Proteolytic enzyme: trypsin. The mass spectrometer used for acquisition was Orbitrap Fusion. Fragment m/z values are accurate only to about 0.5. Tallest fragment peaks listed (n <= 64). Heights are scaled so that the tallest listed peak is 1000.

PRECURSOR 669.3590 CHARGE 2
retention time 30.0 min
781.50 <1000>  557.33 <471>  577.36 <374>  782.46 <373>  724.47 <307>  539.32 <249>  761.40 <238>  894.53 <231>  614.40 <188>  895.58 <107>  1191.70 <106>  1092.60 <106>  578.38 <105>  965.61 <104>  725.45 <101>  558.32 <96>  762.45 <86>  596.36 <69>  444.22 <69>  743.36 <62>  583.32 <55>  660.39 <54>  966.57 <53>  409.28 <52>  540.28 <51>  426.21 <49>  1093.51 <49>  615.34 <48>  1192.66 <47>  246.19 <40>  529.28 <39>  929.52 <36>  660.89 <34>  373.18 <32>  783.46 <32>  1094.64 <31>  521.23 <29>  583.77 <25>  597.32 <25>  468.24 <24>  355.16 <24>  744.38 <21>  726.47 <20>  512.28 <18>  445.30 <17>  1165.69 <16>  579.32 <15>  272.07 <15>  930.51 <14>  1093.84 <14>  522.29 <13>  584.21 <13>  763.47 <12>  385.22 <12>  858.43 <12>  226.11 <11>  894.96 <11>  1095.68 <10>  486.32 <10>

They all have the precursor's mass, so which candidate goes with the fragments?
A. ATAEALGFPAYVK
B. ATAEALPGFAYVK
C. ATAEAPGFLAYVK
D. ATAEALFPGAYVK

A fits best. b and y ions that find a matching peak: 19 for A, 15 for B, 13 for C and 15 for D.

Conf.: very strong
Interpreted peaks: [(781.50, "y7"), (557.33, "b6"), (577.36, "y5"), (782.46, "y7 isotope"), (724.47, "y6"), (539.32, "b6-H2O"), (761.40, "b8"), (894.53, "y8"), (614.40, "b7"), (1191.70, "b12"), (1092.60, "b11"), (578.38, "y5 isotope"), (965.61, "y9"), (725.45, "y6 isotope"), (558.32, "b6 isotope"), (762.45, "b8 isotope"), (596.36, "b7-H2O"), (444.22, "b5"), (743.36, "b8-H2O"), (583.32, "y11++"), (660.39, "precursor-H2O++"), (966.57, "y9 isotope"), (409.28, "y3"), (540.28, "b6-H2O isotope"), (426.21, "b5-H2O"), (1093.51, "b11 isotope"), (615.34, "b7 isotope"), (1192.66, "b12 isotope"), (246.19, "y2"), (529.28, "a6"), (929.52, "b10"), (373.18, "b4"), (597.32, "b7-H2O isotope"), (355.16, "b4-H2O"), (744.38, "b8-H2O isotope"), (445.30, "b5 isotope"), (930.51, "b10 isotope")]